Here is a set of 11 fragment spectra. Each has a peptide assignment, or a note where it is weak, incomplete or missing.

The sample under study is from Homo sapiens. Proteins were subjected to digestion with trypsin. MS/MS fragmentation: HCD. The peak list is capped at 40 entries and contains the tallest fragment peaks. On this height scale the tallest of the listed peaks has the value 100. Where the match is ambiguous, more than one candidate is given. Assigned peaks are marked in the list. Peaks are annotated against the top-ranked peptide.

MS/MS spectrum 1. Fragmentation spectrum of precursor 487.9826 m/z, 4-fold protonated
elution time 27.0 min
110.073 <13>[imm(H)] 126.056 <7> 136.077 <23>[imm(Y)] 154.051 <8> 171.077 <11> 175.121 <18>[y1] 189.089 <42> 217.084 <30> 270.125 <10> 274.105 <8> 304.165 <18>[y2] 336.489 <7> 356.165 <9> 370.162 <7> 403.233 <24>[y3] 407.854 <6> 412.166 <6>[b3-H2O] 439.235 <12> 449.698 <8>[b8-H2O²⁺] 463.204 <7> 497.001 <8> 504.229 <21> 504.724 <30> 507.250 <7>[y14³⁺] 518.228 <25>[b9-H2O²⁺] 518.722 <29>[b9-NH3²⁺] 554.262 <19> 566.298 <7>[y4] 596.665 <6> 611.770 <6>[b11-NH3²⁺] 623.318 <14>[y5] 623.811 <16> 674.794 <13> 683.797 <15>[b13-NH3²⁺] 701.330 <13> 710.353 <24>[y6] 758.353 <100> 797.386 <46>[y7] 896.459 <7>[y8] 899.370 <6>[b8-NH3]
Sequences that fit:
1. QWDDRGTGHVSSGYVER: high
PTMs: none
Formula: C82H121N27O29
Precursor mass error: +9.7 ppm
Explained intensity: 43%
Backbone bonds with an ion: 9 of 16

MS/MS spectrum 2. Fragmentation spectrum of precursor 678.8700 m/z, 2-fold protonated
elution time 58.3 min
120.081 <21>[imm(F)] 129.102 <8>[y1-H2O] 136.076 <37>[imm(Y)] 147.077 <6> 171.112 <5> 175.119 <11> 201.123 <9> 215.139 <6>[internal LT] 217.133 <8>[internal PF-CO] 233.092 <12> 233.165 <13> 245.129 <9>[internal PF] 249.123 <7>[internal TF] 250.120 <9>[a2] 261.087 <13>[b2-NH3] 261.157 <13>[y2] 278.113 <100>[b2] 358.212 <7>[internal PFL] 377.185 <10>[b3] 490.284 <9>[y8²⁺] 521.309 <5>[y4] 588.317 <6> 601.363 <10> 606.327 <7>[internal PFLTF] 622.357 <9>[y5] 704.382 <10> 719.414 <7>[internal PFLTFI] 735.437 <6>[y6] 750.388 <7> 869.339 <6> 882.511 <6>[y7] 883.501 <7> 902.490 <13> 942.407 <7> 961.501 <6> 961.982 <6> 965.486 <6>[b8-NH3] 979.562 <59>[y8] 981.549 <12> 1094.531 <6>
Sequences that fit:
1. YNVPFLTFINK picked at isotope +1: fairly high
PTMs: none
Formula: C67H98N14O16
Explained intensity: 70%
Backbone bonds with an ion: 7 of 10

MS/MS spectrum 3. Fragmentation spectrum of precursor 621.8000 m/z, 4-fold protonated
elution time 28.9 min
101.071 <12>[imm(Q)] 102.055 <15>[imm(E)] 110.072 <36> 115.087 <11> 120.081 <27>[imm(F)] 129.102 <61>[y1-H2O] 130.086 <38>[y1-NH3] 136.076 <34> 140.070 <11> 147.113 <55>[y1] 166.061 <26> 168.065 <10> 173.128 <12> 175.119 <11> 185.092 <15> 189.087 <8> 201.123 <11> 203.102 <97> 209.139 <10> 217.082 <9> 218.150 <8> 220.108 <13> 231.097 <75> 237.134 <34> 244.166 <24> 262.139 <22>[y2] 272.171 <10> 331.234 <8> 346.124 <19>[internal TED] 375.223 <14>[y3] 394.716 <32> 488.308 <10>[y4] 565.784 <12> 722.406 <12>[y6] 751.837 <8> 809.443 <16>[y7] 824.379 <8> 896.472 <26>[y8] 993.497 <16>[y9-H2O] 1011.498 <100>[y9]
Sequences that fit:
1. AQWANPFDPSKTEDSSSFLIDK picked at isotope +1: fairly high
PTMs: none
Formula: C111H163N27O38
Explained intensity: 45%
Backbone bonds with an ion: 8 of 21

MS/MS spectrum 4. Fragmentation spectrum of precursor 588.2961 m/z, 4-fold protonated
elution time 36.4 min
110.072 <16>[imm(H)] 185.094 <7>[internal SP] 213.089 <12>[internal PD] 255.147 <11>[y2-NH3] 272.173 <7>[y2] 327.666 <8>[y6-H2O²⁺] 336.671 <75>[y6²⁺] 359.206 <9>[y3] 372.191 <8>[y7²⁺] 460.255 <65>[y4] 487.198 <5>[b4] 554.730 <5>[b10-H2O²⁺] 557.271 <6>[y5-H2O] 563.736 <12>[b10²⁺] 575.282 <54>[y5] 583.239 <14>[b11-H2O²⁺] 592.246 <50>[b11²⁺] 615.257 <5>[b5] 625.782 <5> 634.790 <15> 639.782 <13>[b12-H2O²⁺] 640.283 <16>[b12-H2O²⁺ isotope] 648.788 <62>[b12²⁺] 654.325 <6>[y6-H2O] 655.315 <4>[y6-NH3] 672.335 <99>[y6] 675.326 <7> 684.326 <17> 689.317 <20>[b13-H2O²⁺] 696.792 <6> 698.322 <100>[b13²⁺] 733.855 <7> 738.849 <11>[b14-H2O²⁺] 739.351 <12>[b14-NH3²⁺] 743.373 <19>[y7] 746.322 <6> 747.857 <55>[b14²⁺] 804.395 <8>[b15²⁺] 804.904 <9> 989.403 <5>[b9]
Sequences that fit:
1. [Acetyl]-SGYHQSASEHGLVVIAPDTSPR: high
PTMs: acetylation on the N-terminus
Formula: C101H156N30O35
Precursor mass error: +8.7 ppm
Explained intensity: 92%
Backbone bonds with an ion: 14 of 21

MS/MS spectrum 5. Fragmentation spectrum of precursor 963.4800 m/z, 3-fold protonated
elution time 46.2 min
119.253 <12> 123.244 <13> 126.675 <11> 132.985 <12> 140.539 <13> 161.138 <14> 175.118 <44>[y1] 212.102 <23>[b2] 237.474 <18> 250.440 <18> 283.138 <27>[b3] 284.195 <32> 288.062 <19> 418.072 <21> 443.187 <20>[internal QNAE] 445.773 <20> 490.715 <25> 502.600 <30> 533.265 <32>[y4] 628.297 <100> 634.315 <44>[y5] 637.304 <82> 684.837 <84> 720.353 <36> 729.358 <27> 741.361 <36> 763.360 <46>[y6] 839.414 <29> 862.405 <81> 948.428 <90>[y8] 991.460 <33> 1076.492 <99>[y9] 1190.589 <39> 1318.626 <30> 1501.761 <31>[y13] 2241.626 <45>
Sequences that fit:
1. NPATSVTSQGTQTLALQLQNAETQTER picked at isotope +1: medium
2. NPATSVTSQGTQTLALQ[Deamidated]LQNAETQTER: very low

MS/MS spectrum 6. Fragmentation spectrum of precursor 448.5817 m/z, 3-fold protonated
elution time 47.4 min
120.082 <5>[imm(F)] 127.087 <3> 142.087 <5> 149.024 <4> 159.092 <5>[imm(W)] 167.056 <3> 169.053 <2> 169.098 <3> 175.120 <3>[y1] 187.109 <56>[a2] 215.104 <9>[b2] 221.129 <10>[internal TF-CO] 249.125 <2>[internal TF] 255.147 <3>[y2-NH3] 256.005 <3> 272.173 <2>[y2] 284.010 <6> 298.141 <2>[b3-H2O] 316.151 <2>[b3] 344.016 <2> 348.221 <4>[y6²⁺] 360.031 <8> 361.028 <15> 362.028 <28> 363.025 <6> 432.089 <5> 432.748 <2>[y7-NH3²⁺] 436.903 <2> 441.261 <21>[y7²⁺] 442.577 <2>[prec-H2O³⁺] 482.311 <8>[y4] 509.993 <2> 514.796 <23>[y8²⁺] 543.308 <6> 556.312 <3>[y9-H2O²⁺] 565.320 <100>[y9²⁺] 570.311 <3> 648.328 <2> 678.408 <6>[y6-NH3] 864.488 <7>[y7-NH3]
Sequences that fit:
1. N[Deamidated]VTFWGRPLPR: high
PTMs: deamidation on N1
Formula: C63H94N18O15
Precursor mass error: +6.4 ppm
Explained intensity: 72%
Backbone bonds with an ion: 7 of 10

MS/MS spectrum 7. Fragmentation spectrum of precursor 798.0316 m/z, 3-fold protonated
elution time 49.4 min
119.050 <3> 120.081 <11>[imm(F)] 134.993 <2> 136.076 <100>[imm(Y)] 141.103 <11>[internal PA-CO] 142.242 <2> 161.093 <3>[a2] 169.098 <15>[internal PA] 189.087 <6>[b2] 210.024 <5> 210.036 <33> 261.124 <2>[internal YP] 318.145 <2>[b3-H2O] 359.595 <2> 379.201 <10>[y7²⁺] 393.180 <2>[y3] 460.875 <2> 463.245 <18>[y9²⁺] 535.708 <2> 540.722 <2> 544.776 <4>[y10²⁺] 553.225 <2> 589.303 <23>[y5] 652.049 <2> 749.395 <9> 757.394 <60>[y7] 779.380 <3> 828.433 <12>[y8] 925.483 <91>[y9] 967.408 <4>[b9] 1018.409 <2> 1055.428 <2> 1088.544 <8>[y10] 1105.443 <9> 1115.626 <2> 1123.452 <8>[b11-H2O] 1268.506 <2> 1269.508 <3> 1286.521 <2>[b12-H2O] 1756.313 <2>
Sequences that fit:
1. STFSEEANTSSYYPAPAPVMDK: fairly high
PTMs: none
Formula: C105H154N24O38S
Precursor mass error: +6.4 ppm
Explained intensity: 81%
Backbone bonds with an ion: 8 of 21

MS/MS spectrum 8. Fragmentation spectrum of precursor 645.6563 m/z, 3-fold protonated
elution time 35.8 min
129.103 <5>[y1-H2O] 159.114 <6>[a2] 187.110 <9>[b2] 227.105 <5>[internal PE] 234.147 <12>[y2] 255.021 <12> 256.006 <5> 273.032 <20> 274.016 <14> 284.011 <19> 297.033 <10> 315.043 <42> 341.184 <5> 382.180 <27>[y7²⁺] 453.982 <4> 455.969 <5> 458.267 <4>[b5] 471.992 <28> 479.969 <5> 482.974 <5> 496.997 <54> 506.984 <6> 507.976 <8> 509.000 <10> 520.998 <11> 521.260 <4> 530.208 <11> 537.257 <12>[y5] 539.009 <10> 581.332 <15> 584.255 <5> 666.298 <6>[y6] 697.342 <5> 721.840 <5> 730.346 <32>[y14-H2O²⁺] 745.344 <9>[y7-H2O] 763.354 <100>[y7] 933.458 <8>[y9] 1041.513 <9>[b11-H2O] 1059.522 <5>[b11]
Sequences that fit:
1. VSLSAPMTTNGLPESTDSK: fairly high
PTMs: none
Formula: C80H135N21O32S
Precursor mass error: +8.7 ppm
Explained intensity: 44%
Backbone bonds with an ion: 8 of 18

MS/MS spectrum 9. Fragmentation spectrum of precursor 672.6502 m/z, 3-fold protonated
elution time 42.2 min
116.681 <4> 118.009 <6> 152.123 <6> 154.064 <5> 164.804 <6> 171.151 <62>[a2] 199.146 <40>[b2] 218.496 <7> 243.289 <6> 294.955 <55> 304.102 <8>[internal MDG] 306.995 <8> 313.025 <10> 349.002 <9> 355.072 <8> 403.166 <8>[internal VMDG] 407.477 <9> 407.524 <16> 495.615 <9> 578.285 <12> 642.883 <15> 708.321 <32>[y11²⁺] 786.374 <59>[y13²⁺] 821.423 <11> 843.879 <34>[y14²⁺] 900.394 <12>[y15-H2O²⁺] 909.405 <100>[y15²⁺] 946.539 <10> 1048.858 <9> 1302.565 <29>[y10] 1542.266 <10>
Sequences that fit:
1. VVMDGVISDHEC[Carbamidomethyl]Q[Deamidated]ELQR: low
2. VVMDGVISDHEC[Carbamidomethyl]QELQ[Deamidated]R: low
Same sequence; the site is what is uncertain.

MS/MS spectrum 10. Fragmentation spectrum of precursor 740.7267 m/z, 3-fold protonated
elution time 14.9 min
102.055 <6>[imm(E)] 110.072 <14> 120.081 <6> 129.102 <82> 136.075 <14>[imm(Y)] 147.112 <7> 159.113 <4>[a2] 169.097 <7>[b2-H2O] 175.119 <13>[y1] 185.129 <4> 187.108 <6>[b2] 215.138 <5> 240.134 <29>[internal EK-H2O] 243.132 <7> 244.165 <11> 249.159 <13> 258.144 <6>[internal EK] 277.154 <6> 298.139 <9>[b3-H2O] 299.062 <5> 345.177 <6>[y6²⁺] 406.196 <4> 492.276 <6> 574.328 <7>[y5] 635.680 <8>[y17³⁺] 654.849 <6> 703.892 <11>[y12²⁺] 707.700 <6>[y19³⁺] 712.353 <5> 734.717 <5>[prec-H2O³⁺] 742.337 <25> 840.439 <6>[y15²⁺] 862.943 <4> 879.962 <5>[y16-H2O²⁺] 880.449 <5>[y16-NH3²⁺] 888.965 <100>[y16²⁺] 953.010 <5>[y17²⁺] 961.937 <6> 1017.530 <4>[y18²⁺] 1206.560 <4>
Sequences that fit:
1. VSEKPSADYVLSVRDTQAVR: fairly high
PTMs: none
Formula: C95H158N28O33
Precursor mass error: +1.6 ppm
Explained intensity: 54%
Backbone bonds with an ion: 9 of 19

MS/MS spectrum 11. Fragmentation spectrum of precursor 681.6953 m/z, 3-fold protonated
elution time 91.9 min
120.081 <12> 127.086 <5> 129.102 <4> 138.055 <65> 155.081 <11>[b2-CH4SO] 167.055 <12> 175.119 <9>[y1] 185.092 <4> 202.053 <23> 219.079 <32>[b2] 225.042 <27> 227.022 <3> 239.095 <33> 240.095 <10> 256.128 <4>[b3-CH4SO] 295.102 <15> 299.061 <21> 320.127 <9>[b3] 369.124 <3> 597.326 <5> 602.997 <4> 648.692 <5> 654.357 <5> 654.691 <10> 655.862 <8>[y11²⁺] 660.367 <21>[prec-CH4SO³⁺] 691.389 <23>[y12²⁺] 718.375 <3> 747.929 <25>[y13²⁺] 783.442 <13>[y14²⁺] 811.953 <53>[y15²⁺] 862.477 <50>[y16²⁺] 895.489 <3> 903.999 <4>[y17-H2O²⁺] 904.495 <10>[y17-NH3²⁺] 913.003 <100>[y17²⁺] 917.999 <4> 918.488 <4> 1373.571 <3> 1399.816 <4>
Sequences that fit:
1. AM[Oxidation]TTGAIAAMLSTILYSRR: fairly high
PTMs: oxidation on M2
Formula: C87H151N25O27S2
Precursor mass error: -0.6 ppm
Explained intensity: 56%
Backbone bonds with an ion: 8 of 18